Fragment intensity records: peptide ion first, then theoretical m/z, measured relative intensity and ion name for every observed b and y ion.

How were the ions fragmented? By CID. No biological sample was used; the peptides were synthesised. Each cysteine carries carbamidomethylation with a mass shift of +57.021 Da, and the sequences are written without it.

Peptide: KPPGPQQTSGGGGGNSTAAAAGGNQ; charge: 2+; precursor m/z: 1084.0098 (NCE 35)
(318.1408 m/z, 119) [y3],
(323.2078 m/z, 71) [b3],
(375.1623 m/z, 1154) [y4],
(380.2292 m/z, 338) [b4],
(446.1994 m/z, 3237) [y5],
(477.2820 m/z, 436) [b5],
(517.2365 m/z, 3374) [y6],
(575.2860 m/z, 61) [b13(2+)],
(588.2736 m/z, 2993) [y7],
(605.3406 m/z, 1302) [b6],
(659.3107 m/z, 1700) [y8],
(704.3342 m/z, 70) [b16(2+)],
(733.3992 m/z, 1418) [b7],
(754.8580 m/z, 103) [b17(2+)],
(760.3584 m/z, 905) [y9],
(790.3766 m/z, 341) [b18(2+)],
(825.8951 m/z, 464) [b19(2+)],
(834.4468 m/z, 2406) [b8],
(847.3904 m/z, 1132) [y10],
(861.4137 m/z, 1129) [b20(2+)],
(896.9323 m/z, 3013) [b21(2+)],
(921.4789 m/z, 2534) [b9],
(925.4430 m/z, 1517) [b22(2+)],
(953.9537 m/z, 1354) [b23(2+)],
(961.4333 m/z, 645) [y11],
(978.5003 m/z, 1477) [b10],
(1010.9752 m/z, 10000) [b24(2+)],
(1018.4548 m/z, 791) [y12],
(1035.5217 m/z, 1885) [b11],
(1075.4763 m/z, 117) [y13],
(1092.5432 m/z, 1125) [b12],
(1132.4978 m/z, 908) [y14],
(1149.5647 m/z, 1288) [b13],
(1189.5192 m/z, 993) [y15],
(1206.5862 m/z, 1013) [b14],
(1246.5406 m/z, 1682) [y16],
(1320.6292 m/z, 2847) [b15],
(1333.5728 m/z, 1333) [y17],
(1407.6611 m/z, 1923) [b16],
(1434.6204 m/z, 1190) [y18],
(1508.7089 m/z, 3206) [b17],
(1562.6790 m/z, 1057) [y19],
(1579.7460 m/z, 5742) [b18],
(1650.7831 m/z, 6821) [b19],
(1690.7375 m/z, 35) [y20],
(1721.8202 m/z, 6636) [b20],
(1787.7903 m/z, 388) [y21],
(1792.8573 m/z, 3018) [b21],
(1844.8118 m/z, 108) [y22],
(1849.8788 m/z, 249) [b22],
(1906.9001 m/z, 331) [b23],
(1941.8645 m/z, 1851) [y23]

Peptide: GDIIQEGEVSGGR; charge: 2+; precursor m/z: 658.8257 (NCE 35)
(232.1404 m/z, 296) [y2],
(286.1397 m/z, 2866) [b3],
(289.1619 m/z, 2913) [y3],
(331.1668 m/z, 27) [y7(2+)],
(376.1939 m/z, 6592) [y4],
(399.2238 m/z, 2996) [b4],
(459.7174 m/z, 421) [y9(2+)],
(475.2623 m/z, 4636) [y5],
(516.2595 m/z, 1846) [y10(2+)],
(527.2824 m/z, 2281) [b5],
(572.8015 m/z, 1346) [y11(2+)],
(604.3049 m/z, 1189) [y6],
(630.3149 m/z, 317) [y12(2+)],
(713.3464 m/z, 659) [b7],
(790.3690 m/z, 7383) [y8],
(842.3890 m/z, 2502) [b8],
(918.4276 m/z, 10000) [y9],
(941.4575 m/z, 5464) [b9],
(1028.4895 m/z, 3748) [b10],
(1031.5116 m/z, 1584) [y10],
(1085.5110 m/z, 659) [b11],
(1142.5323 m/z, 311) [b12],
(1144.5957 m/z, 23) [y11]

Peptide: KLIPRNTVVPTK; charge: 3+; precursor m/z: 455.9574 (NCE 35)
(147.1128 m/z, 193) [y1],
(173.1103 m/z, 12) [y3(2+)],
(178.1388 m/z, 1) [b3(2+)],
(222.6445 m/z, 7) [y4(2+)],
(242.1863 m/z, 95) [b2],
(248.1605 m/z, 102) [y2],
(272.1787 m/z, 6) [y5(2+)],
(304.7158 m/z, 43) [b5(2+)],
(322.7025 m/z, 5) [y6(2+)],
(345.2133 m/z, 1119) [y3],
(355.2704 m/z, 180) [b3],
(361.7372 m/z, 25) [b6(2+)],
(412.2610 m/z, 40) [b7(2+)],
(444.2816 m/z, 1853) [y4],
(457.7745 m/z, 7) [y8(2+)],
(461.7953 m/z, 84) [b8(2+)],
(506.3009 m/z, 3955) [y9(2+)],
(511.3295 m/z, 422) [b9(2+)],
(543.3501 m/z, 70) [y5],
(559.8558 m/z, 100) [b10(2+)],
(562.8430 m/z, 5737) [y10(2+)],
(608.4243 m/z, 14) [b5],
(619.3850 m/z, 10000) [y11(2+)],
(644.3978 m/z, 47) [y6],
(722.4672 m/z, 11) [b6],
(758.4407 m/z, 54) [y7],
(823.5148 m/z, 5) [b7],
(914.5418 m/z, 2) [y8],
(922.5833 m/z, 35) [b8],
(1011.5945 m/z, 75) [y9],
(1021.6517 m/z, 77) [b9],
(1124.6786 m/z, 1) [y10]

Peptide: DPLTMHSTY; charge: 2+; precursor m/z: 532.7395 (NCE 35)
(182.0812 m/z, 4492) [y1],
(213.0870 m/z, 965) [b2],
(254.1135 m/z, 234) [y4(2+)],
(283.1288 m/z, 880) [y2],
(326.1711 m/z, 4248) [b3],
(348.1627 m/z, 383) [b6(2+)],
(370.1576 m/z, 607) [y6(2+)],
(370.1609 m/z, 607) [y3],
(391.6787 m/z, 485) [b7(2+)],
(427.2187 m/z, 6543) [b4],
(442.2025 m/z, 4031) [b8(2+)],
(475.2260 m/z, 3760) [y8(2+)],
(507.2198 m/z, 2029) [y4],
(558.2592 m/z, 674) [b5],
(638.2603 m/z, 6006) [y5],
(695.3181 m/z, 1816) [b6],
(739.3079 m/z, 10000) [y6],
(782.3502 m/z, 1360) [b7],
(852.3920 m/z, 2898) [y7],
(883.3978 m/z, 9644) [b8],
(949.4448 m/z, 91) [y8]

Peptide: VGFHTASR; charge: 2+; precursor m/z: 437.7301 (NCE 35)
(157.0972 m/z, 326) [b2],
(175.1190 m/z, 1155) [y1],
(221.1159 m/z, 39) [b4(2+)],
(262.1510 m/z, 912) [y2],
(271.6397 m/z, 109) [b5(2+)],
(286.1510 m/z, 7949) [y5(2+)],
(304.1656 m/z, 411) [b3],
(307.1583 m/z, 55) [b6(2+)],
(333.1881 m/z, 2771) [y3],
(350.6743 m/z, 4504) [b7(2+)],
(359.6852 m/z, 6533) [y6(2+)],
(388.1959 m/z, 10000) [y7(2+)],
(434.2358 m/z, 715) [y4],
(441.2245 m/z, 121) [b4],
(542.2722 m/z, 2032) [b5],
(571.2947 m/z, 5342) [y5],
(613.3093 m/z, 587) [b6],
(700.3413 m/z, 429) [b7],
(718.3631 m/z, 1070) [y6],
(775.3846 m/z, 670) [y7]

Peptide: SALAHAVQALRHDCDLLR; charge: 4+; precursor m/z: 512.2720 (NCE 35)
(159.0764 m/z, 560) [b2],
(175.1190 m/z, 90) [y1],
(201.1472 m/z, 38) [y3(2+)],
(240.6319 m/z, 10) [b5(2+)],
(258.6606 m/z, 14) [y4(2+)],
(272.1605 m/z, 599) [b3],
(276.1505 m/z, 131) [b6(2+)],
(288.2030 m/z, 163) [y2],
(310.1483 m/z, 2) [y7(3+)],
(325.6847 m/z, 133) [b7(2+)],
(338.6760 m/z, 125) [y5(2+)],
(343.1976 m/z, 237) [b4],
(362.1821 m/z, 27) [y8(3+)],
(389.7140 m/z, 213) [b8(2+)],
(396.1895 m/z, 360) [y6(2+)],
(399.8767 m/z, 260) [y9(3+)],
(401.2871 m/z, 814) [y3],
(419.2388 m/z, 74) [b12(3+)],
(423.5558 m/z, 245) [y10(3+)],
(425.2325 m/z, 122) [b9(2+)],
(457.5811 m/z, 485) [b13(3+)],
(466.2420 m/z, 417) [y11(3+)],
(480.2565 m/z, 307) [b5],
(499.2648 m/z, 588) [y12(3+)],
(516.3140 m/z, 79) [y4],
(522.9438 m/z, 405) [y13(3+)],
(542.7695 m/z, 471) [y8(2+)],
(549.2670 m/z, 812) [b15(3+)],
(551.2936 m/z, 296) [b6],
(559.8251 m/z, 137) [b11(2+)],
(586.9617 m/z, 309) [b16(3+)],
(592.3091 m/z, 10000) [y15(3+)],
(599.3115 m/z, 557) [y9(2+)],
(624.6564 m/z, 1403) [b17(3+)],
(628.3546 m/z, 306) [b12(2+)],
(634.8300 m/z, 2688) [y10(2+)],
(650.3621 m/z, 368) [b7],
(653.6829 m/z, 1705) [y17(3+)],
(676.3447 m/z, 418) [y5],
(685.8680 m/z, 94) [b13(2+)],
(698.8593 m/z, 1870) [y11(2+)],
(748.3936 m/z, 627) [y12(2+)],
(765.8834 m/z, 25) [b14(2+)],
(778.4206 m/z, 68) [b8],
(783.9121 m/z, 1041) [y13(2+)],
(791.3716 m/z, 94) [y6],
(823.3968 m/z, 90) [b15(2+)],
(849.4577 m/z, 60) [b9],
(852.4415 m/z, 187) [y14(2+)],
(879.9388 m/z, 63) [b16(2+)],
(887.9601 m/z, 22) [y15(2+)],
(928.4305 m/z, 50) [y7],
(936.4809 m/z, 3) [b17(2+)],
(1118.6429 m/z, 12) [b11]